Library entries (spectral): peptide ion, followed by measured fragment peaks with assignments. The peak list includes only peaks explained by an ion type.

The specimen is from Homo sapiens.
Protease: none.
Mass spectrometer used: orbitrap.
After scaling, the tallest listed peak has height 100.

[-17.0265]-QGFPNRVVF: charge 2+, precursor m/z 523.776
112.087 = 1 (imm(R-NH3))
120.081 = 100 (imm(F))
166.087 = 62 (y1)
169.062 = 1 (b2)
212.103 = 5 (internal PN)
265.155 = 10 (y2)
271.151 = 2 (internal NR)
288.134 = 9 (a3)
316.129 = 6 (b3)
342.167 = 2 (b6++)
366.212 = 5 (y6++)
368.204 = 12 (internal PNR)
467.274 = 6 (internal PNRV)
520.327 = 2 (y4)
566.340 = 11 (internal PNRVV)
634.369 = 12 (y5)
683.326 = 39 (b6)
731.427 = 29 (y6)
754.399 = 26 (a7)
782.396 = 44 (b7)
853.470 = 37 (a8)
881.461 = 27 (b8)
Conf.: 99%